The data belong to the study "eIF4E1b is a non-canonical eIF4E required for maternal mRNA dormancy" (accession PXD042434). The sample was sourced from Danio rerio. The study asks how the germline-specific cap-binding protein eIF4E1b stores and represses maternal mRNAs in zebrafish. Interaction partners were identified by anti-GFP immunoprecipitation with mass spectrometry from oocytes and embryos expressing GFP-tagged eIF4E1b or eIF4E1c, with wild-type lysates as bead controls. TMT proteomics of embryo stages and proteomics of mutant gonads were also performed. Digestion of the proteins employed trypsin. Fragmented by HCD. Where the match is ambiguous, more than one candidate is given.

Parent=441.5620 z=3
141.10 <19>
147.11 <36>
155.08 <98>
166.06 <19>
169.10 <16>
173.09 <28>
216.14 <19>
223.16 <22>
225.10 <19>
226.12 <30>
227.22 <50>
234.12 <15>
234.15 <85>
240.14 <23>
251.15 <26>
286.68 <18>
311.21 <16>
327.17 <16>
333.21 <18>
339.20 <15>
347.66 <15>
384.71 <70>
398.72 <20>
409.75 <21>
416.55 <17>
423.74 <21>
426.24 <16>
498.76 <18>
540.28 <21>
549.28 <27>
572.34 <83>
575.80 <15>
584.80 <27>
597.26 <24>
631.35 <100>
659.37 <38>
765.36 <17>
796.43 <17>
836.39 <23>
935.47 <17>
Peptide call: GPATAEHSPAAVSK (confident)
PTMs: none
Formula: C56H91N17O20
Theoretical neutral mass: 1321.6626 Da
Explained intensity: 60%
Protein: Extended synaptotagmin-1 isoform X1 (esyt1b, A0A8N7T8M6)
Organism: Danio rerio
Neutral mass: 1321.664 Da
Assigned peaks: 141.10 is internal-PA-CO, 147.11 is y1, 155.08 is b2, 169.10 is internal-PA, 173.09 is internal-AT, 216.14 is y2-H2O, 225.10 is internal-HS, 226.12 is b3, 234.15 is y2, 240.14 is internal-PAA, 286.68 is y6²⁺, 327.17 is b4, 333.21 is y3, 339.20 is internal-PAAV, 398.72 is y8²⁺, 426.24 is internal-PAAVS, 498.76 is y10²⁺, 540.28 is y11-H2O²⁺, 549.28 is y11²⁺, 572.34 is y6, 575.80 is y12-H2O²⁺, 584.80 is y12²⁺, 659.37 is y7, 796.43 is y8